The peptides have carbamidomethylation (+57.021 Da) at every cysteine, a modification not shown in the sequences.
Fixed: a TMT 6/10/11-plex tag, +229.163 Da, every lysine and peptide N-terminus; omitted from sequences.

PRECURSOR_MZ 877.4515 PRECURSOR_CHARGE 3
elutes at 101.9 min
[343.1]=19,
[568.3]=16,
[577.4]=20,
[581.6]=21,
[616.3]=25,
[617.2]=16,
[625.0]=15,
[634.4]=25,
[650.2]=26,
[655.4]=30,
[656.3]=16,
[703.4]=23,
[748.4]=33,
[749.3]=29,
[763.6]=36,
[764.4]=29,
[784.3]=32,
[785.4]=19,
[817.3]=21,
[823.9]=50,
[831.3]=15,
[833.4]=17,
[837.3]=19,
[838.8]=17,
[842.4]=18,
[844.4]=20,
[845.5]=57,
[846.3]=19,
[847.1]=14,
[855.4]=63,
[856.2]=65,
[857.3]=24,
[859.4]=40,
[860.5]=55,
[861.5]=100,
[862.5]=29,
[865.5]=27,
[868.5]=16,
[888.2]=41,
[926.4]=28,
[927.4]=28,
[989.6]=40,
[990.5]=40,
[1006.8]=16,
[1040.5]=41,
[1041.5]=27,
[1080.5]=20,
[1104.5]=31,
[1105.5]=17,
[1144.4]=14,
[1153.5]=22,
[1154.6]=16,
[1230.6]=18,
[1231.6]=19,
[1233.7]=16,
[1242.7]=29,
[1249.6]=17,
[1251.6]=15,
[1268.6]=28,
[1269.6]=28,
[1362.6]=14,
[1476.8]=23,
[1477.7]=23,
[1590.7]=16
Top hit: unassigned

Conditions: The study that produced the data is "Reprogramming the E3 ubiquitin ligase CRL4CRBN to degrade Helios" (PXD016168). This sample is of Homo sapiens origin. The sample: run type: fraction series; strain: Jurkat; material: cells; health: T-cell acute lymphoblastic leukemia cell line; time: 4 hours; tmt channels: vehicle (DMSO) x3, ALV1 1 µM, ALV2 1 µM; fraction: 2. The peptides come from proteins digested with trypsin. Acquisition details: instrument Orbitrap Fusion Lumos, fragmentation CID. Low-resolution MS/MS; allow 0.5 m/z on fragment masses.